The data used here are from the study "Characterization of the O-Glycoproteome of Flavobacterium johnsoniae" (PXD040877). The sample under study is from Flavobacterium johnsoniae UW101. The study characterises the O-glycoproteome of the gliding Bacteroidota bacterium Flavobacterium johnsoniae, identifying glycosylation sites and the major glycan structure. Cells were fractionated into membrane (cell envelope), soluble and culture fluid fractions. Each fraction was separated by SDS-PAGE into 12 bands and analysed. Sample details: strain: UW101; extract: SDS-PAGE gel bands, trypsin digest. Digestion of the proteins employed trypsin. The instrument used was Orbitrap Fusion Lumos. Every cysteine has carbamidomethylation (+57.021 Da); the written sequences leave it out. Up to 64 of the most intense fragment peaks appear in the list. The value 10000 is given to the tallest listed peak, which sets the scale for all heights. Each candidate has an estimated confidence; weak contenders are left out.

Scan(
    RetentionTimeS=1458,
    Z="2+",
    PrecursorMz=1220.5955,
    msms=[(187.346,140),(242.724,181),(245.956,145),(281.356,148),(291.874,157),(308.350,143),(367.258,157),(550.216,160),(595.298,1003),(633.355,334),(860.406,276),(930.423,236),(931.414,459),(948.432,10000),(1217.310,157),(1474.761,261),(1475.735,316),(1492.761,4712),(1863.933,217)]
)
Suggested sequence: FMTSVQGSIKEGNIEAAIAACDK
Estimated confidence: 60%
Precursor neutral mass: 2439.176 Da
Identified fragments:
| m/z | ion |
|---|---|
| 930.42 | y9-18 |
| 931.41 | y9-17 |
| 948.43 | y9 |
| 1474.76 | b14-18 |
| 1475.74 | b14-17 |
| 1492.76 | b14 |